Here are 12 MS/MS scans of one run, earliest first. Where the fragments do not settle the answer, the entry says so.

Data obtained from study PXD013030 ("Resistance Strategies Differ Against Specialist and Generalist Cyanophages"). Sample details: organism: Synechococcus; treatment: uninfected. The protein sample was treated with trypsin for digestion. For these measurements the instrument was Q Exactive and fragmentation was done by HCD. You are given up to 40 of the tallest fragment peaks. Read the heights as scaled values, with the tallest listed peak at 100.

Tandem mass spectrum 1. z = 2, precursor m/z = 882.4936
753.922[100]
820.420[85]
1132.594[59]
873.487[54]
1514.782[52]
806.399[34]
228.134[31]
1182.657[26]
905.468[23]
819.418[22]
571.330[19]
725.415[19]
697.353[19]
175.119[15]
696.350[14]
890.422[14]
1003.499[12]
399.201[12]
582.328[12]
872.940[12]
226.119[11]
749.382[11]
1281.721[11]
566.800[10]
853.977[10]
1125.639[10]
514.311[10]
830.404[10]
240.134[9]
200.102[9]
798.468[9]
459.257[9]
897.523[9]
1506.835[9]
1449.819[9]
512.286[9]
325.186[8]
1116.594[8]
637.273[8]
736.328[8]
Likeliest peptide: EKPQVGEVVQVGPGK[Carbamidomethyl]R
ID confidence: fair, 70%
Fragment matches:
  175.119 y1+
  240.134 b2-H2O+
  325.186 internal-PQV
  514.311 y4+
  571.330 y5+
  582.328 b5+
  753.922 y14++
  798.468 y7+
  873.487 precursor-H2O++
  897.523 y8+
  1125.639 y10+
  1182.657 y11+
  1281.721 y12+
  1506.835 y14+

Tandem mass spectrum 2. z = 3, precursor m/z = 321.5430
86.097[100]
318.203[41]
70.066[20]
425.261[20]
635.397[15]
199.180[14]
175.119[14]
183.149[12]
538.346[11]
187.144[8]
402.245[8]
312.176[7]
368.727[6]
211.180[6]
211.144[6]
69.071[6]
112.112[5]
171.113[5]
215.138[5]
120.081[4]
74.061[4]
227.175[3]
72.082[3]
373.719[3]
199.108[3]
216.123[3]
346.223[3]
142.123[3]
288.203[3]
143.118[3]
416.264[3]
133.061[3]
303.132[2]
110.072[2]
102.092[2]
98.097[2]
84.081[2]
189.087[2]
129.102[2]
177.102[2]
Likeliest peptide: ILTPIIHR
ID confidence: firm, 99%
Fragment matches:
  70.066 imm. P
  74.061 imm. T
  86.097 imm. L/I
  110.072 imm. H
  171.113 internal-TP-CO
  175.119 y1+
  183.149 internal-PI-CO
  187.144 internal-LT-CO
  199.108 internal-TP
  199.180 a2+
  211.144 internal-PI
  215.138 internal-LT
  227.175 b2+
  312.176 y2+
  318.203 y5++
  368.727 y6++
  416.264 y7-H2O++
  425.261 y3+
  538.346 y4+
  635.397 y5+

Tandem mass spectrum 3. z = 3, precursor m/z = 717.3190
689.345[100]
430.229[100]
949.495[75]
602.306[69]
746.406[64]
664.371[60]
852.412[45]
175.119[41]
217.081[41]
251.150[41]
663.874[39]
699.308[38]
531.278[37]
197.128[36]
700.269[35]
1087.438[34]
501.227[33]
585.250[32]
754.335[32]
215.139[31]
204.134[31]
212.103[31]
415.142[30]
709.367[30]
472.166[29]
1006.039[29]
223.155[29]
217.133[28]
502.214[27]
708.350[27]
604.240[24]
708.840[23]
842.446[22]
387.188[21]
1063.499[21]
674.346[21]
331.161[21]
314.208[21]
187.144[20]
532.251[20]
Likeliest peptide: FP[Oxidation]YTTQM[Oxidation]EGPNYSATPEGK
ID confidence: speculative, 35%
Fragment matches:
  204.134 y2+
  331.161 internal-TTQ
  430.229 y4+
  531.278 y5+
  532.251 y10++
  602.306 y6+
  689.345 y7+
  754.335 b6+
  852.412 y8+
  1063.499 y10+
  1087.438 b9+

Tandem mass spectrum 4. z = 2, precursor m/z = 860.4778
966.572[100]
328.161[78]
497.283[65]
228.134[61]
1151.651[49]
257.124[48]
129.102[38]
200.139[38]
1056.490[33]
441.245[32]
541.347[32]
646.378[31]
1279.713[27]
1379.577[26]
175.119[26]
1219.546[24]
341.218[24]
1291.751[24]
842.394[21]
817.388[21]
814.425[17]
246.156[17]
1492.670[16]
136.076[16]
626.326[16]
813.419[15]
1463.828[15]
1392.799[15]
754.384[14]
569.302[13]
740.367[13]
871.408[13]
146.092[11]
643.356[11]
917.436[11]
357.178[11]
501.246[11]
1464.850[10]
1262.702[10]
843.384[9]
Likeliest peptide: [Carbamidomethyl]-AQALQGQPSQLPVVAR
ID confidence: fair, 70%
Fragment matches:
  175.119 y1+
  246.156 y2+
  257.124 b2+
  328.161 b3+
  441.245 b4+
  541.347 y5+
  569.302 b5+
  626.326 b6+
  754.384 b7+
  966.572 y9+
  1151.651 y11+
  1279.713 y12+
  1392.799 y13+
  1463.828 y14+

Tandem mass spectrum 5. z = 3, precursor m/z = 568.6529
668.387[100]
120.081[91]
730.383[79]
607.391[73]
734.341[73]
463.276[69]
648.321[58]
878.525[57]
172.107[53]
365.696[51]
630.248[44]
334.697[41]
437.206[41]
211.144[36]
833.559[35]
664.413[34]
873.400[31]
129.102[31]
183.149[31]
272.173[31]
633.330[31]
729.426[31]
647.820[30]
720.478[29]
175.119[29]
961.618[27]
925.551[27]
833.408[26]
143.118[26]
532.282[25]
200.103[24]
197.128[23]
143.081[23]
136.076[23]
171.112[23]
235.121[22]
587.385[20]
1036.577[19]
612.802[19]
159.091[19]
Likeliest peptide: [Carbamidomethyl]-AADSNNLQILPHILK
ID confidence: speculative, 35%
Fragment matches:
  129.102 y1-H2O+
  172.107 a2+
  200.103 b2+
  607.391 y5+
  630.248 b6+
  720.478 y6+
  833.559 y7+
  961.618 y8+

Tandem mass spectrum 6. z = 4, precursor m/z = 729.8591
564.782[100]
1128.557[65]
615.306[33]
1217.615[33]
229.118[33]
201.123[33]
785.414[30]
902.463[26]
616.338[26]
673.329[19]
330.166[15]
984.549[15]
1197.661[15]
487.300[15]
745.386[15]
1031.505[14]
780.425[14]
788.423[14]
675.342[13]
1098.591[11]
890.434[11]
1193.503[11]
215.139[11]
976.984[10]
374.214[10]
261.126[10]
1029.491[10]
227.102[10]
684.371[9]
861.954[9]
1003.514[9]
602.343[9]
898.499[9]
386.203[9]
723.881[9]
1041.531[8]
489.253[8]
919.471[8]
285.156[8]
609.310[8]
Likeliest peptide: DKVSGFNSGADDYLTKPFDLEELQAR picked at isotope +1
ID confidence: good, 90%
Fragment matches:
  227.102 b2-NH3+
  374.214 y3+
  487.300 y4+
  609.310 y10++
  616.338 y5+
  675.342 y17+++
  723.881 y12++
  745.386 y6+
  780.425 y13++
  861.954 y14++
  919.471 y15++
  976.984 y16++
  1193.503 b12+
  1217.615 y10+

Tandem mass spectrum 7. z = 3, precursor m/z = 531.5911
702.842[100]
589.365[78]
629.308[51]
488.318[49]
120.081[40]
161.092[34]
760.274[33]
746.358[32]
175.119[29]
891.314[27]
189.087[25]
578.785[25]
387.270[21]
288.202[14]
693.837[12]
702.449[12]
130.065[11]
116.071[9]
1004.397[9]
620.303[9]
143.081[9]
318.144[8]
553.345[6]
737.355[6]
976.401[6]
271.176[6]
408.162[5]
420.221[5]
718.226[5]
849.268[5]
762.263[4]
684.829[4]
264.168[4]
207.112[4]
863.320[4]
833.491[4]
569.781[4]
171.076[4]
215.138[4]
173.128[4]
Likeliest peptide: TSFTGEDMLTTVLR with a sodium ion in place of a proton (+21.982 Da); the site is not settled
ID confidence: good, 90%
Fragment matches:
  120.081 imm. F
  161.092 a2+
  171.076 b2-H2O+
  175.119 y1+
  189.087 b2+
  215.138 internal-LT
  271.176 y2-NH3+
  288.202 y2+
  318.144 b3-H2O+
  387.270 y3+
  488.318 y4+
  569.781 y10-H2O++
  578.785 y10++
  589.365 y5+
  620.303 y11-H2O++
  629.308 y11++
  693.837 y12-H2O++
  702.449 y6+
  702.842 y12++
  737.355 y13-H2O++
  746.358 y13++
  760.274 b7+
  833.491 y7+
  863.320 a8+
  891.314 b8+
  976.401 a9+
  1004.397 b9+

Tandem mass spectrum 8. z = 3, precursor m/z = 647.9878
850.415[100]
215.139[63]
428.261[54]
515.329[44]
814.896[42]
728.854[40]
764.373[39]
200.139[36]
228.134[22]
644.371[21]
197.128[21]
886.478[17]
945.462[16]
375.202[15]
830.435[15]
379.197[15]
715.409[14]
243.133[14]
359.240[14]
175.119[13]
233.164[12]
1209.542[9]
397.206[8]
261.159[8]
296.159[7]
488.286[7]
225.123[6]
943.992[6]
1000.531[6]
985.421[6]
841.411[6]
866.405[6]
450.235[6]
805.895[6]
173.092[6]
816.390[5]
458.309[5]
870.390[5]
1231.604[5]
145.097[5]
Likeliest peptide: EIATAYNVLDDAEGVALR and a sodium ion in place of a proton (+21.982 Da), position not fixed by the fragments
ID confidence: good, 90%
Fragment matches:
  145.097 internal-AT-CO
  173.092 internal-AT
  175.119 y1+
  215.139 a2+
  225.123 b2-H2O+
  228.134 internal-GVA
  243.133 b2+
  296.159 b3-H2O+
  359.240 y3+
  397.206 b4-H2O+
  458.309 y4+
  515.329 y5+
  644.371 y6+
  715.409 y7+
  728.854 y13++
  764.373 y14++
  805.895 y15-H2O++
  814.896 y15++
  830.435 y8+
  841.411 y16-H2O++
  850.415 y16++
  1209.542 b11-H2O+

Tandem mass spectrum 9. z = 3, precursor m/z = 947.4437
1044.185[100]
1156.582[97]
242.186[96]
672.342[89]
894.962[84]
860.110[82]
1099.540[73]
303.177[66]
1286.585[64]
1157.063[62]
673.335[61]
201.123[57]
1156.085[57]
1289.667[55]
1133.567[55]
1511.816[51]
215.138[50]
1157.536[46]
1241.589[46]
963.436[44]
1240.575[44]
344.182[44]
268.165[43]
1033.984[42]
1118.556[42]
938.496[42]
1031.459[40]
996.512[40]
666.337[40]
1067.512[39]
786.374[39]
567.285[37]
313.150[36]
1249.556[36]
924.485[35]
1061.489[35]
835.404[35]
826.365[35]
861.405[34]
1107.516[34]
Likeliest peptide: [Carbamidomethyl]-VLDQNFGLDWGLM[Oxidation]TTIHSYTGDQR
ID confidence: speculative, 30%
Fragment matches:
  242.186 a2+
  303.177 y2+
  826.365 y7+
  963.436 y8+
  1033.984 y18++
  1107.516 y19++

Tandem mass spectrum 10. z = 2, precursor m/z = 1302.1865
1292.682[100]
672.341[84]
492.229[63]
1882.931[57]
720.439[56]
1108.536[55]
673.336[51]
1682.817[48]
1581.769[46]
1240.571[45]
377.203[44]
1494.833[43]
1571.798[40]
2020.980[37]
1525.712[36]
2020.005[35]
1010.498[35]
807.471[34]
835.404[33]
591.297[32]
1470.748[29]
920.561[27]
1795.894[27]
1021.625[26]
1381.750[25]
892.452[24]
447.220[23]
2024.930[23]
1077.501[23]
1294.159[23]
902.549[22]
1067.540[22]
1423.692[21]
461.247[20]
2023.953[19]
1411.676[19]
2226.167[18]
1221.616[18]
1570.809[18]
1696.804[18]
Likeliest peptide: VTVGILHSLTGTMAISESTLVDTEK picked at isotope +1
ID confidence: firm, 99%
Fragment matches:
  377.203 y3+
  492.229 y4+
  591.297 y5+
  720.439 b7+
  807.471 b8+
  902.549 b9-H2O+
  920.561 b9+
  1010.498 y19++
  1108.536 y10+
  1221.616 y11+
  1381.750 b14+
  1423.692 y13+
  1494.833 b15+
  1581.769 y15+
  1682.817 y16+
  1795.894 y17+
  1882.931 y18+
  2020.005 y19+
  2226.167 b22+

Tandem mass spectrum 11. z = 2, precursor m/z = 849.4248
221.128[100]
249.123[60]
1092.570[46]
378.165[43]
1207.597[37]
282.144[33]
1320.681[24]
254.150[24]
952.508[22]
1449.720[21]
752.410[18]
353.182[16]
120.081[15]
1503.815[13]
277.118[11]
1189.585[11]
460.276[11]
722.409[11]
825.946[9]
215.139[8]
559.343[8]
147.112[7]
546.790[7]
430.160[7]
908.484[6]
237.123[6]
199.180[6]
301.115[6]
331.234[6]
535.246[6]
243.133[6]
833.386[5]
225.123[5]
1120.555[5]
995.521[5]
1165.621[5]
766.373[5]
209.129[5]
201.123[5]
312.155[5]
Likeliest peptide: TFELS[Formyl]PSWYVEALK
ID confidence: good, 90%
Fragment matches:
  120.081 imm. F
  147.112 y1+
  215.139 internal-EL-CO
  221.128 a2+
  225.123 internal-EL-H2O
  243.133 internal-EL
  249.123 b2+
  277.118 internal-FE
  331.234 y3+
  378.165 b3+
  460.276 y4+
  546.790 y9++
  559.343 y5+
  722.409 y6+
  908.484 y7+
  995.521 y8+
  1092.570 y9+
  1189.585 y10-H2O+
  1207.597 y10+
  1320.681 y11+
  1449.720 y12+

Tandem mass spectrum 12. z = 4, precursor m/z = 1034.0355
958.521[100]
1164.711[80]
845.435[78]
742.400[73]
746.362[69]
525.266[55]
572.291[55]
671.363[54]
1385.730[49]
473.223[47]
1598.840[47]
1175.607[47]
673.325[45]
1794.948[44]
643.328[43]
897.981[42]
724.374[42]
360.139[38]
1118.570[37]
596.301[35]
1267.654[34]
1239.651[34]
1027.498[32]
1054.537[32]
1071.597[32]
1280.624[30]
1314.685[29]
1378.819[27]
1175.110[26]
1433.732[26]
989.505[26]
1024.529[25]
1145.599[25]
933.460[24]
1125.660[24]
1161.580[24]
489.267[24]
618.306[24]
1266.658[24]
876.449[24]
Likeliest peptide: TEEIVVAPGQLEPVGSVQDIQM[Oxidation]PVGGVADQILVQEGDAVK picked at isotope +2
ID confidence: good, 85%
Fragment matches:
  360.139 b3+
  473.223 b4+
  489.267 y5+
  525.266 internal-PGQLE
  572.291 b5+
  618.306 y6+
  671.363 b6+
  724.374 b7-H2O+
  742.400 b7+
  746.362 y7+
  845.435 y8+
  897.981 y18++
  958.521 y9+
  1024.529 b10+
  1071.597 y10+
  1266.658 b12+
  1267.654 b12+ isotope
  1314.685 y12+
  1385.730 y13+
  1598.840 y16+
  1794.948 y18+